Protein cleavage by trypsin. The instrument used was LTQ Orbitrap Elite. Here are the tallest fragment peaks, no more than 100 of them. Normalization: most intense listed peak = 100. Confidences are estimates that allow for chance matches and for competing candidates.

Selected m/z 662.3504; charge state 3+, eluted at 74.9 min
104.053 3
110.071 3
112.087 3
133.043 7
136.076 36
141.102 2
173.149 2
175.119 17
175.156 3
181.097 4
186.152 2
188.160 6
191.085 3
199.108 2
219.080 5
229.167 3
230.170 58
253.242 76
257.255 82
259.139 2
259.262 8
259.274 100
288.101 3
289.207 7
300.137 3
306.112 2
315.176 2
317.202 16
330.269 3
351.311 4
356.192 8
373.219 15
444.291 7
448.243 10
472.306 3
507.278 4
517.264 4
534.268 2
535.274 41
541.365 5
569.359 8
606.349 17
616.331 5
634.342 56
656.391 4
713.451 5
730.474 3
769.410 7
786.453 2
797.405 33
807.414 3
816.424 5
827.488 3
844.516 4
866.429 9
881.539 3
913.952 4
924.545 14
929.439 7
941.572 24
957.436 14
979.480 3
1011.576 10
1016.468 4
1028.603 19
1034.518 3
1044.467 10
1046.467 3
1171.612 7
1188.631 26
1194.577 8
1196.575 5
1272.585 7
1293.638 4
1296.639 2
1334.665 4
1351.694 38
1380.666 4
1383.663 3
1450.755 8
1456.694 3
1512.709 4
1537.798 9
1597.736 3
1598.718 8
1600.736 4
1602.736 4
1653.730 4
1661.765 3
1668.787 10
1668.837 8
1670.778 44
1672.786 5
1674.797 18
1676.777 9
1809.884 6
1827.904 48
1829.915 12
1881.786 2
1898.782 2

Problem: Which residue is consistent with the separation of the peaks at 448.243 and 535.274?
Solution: The separation is 87.031, consistent with serine (S) at residue mass 87.032.

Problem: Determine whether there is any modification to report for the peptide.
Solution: Yes, report a TMT 6/10/11-plex tag on the N-terminus, carbamidomethylation on C6 and a TMT 6/10/11-plex tag on K10.

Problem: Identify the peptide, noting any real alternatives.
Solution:
1. (+229.16)-SMSVYC(+57.02)SPNK(+229.16)PTR, very high

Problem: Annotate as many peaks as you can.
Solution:
104.053 imm. M
112.087 imm. R-NH3
133.043 imm. C(cam)
136.076 imm. Y
175.119 y1
181.097 int(PT-H2O)
191.085 int(MS-CO)
199.108 int(PT)
219.080 int(MS)
230.170 cleaved tag
259.139 y2-NH3
289.207 a1
317.202 b1
356.192 y3-NH3
373.219 y3
448.243 b2
472.306 int(NK(+229.16))
507.278 a3
517.264 b3-H2O
535.274 b3
569.359 int(PNK(+229.16))
606.349 a4
616.331 b4-H2O
634.342 b4
656.391 int(SPNK(+229.16))
713.451 y4-NH3
730.474 y4
769.410 y11(2+)
797.405 b5
827.488 y5-NH3
844.516 y5
924.545 y6-NH3
929.439 a6
941.572 y6
957.436 b6
1011.576 y7-NH3
1016.468 a7
1028.603 y7
1044.467 b7
1171.612 y8-NH3
1188.631 y8
1334.665 y9-NH3
1351.694 y9
1450.755 y10
1537.798 y11
1668.837 y12

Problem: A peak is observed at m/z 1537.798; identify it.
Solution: Peak at m/z 1537.798, assigned y11: the last 11 residues (SVYCSPNKPTR), charge 1+.